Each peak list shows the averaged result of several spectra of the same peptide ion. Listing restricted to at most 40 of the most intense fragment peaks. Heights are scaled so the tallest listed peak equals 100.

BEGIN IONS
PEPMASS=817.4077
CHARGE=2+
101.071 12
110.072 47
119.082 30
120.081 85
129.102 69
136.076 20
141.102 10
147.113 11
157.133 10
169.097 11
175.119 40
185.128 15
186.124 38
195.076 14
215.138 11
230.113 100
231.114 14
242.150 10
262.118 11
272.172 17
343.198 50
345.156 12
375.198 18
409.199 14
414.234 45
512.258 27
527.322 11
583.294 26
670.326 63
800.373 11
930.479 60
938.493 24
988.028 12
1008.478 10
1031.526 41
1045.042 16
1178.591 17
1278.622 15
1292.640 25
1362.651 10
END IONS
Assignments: Imm-Q 101.071; Imm-H 110.072; Imm-F 120.081; y1 175.119; TL internal 215.138; NF internal 262.118; y3 375.198; y7²⁺ 409.199; y4 512.258; y5 583.294; y6 670.326; y8 930.479; y9 1031.526; y10 1178.591; y11 1292.640
Ranked matches:
1) GQGVNFTLFSAHAER | secure, 99%
Mods: none | Molecular formula: C72H108N22O22 | From protein: Glycogen debranching enzyme (glgX, P15067) | Protein positions: 18-32 | Taxon: Escherichia coli

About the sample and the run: Biological source: Escherichia coli. Dissociation method: HCD.